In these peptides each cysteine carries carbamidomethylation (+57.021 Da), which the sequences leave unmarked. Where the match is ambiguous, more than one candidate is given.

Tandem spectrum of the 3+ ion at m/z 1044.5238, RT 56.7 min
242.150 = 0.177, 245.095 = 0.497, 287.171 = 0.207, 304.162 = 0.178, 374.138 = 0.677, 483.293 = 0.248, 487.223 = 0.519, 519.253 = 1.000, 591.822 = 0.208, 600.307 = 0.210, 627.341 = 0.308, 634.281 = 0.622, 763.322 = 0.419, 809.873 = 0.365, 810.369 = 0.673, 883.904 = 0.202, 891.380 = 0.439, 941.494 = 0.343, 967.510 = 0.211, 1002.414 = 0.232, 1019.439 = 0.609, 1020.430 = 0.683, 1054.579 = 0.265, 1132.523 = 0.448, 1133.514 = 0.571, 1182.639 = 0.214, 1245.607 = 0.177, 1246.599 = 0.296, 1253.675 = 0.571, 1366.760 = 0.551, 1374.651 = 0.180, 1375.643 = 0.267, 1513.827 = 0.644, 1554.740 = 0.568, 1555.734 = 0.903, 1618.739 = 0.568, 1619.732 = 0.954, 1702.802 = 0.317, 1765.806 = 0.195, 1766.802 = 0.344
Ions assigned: b5^2 = 242.15, internal-PM[Oxidation] = 245.10, b3 = 287.17, y2 = 304.16, internal-PM[Oxidation]E = 374.14, b5 = 483.29, internal-PM[Oxidation]EL = 487.22, y4 = 519.25, b11^2 = 591.82, internal-PM[Oxidation]ELI = 600.31, b12^2 = 627.34, y5 = 634.28, y6 = 763.32, y13^2 = 809.87, y13^2 M+1 = 810.37, y7 = 891.38, b9 = 941.49, y8-NH3 = 1002.41, y8 = 1019.44, b10 = 1054.58, y9 = 1132.52, b11 = 1182.64, y10 = 1245.61, b12 = 1253.68, b13 = 1366.76, y11 = 1374.65, b14 = 1513.83, y13-CH4SO = 1554.74, y13-CH4SO M+1 = 1555.73, y13 = 1618.74, y13 M+1 = 1619.73, y14 = 1765.81, y14 M+1 = 1766.80
Peptide: TGKPVTLDELQAIFPM[Oxidation]ELIQQEN[Deamidated]SQER
ID confidence: 90%
Also possible: TGKPVTLDELQAIFPM[Oxidation]ELIQQENSQ[Deamidated]ER, 5%
Molecular formula: C135H219N35O48S | Backbone bonds with an ion: 17 of 26 | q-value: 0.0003 | Species: Acetivibrio thermocellus | Observed mass: 3130.550 Da

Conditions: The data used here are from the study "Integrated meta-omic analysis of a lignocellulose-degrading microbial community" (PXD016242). Sample conditions: organism: SEM1b microbial consortium (Ruminiclostridium thermocellum, Coprothermobacter proteolyticus, Methanothermobacter thermautotrophicus and others); material: cells from culture; medium: spruce cellulose medium; time: 23 h. Digestion: trypsin. Precursors were fragmented using HCD; instrument: Q Exactive.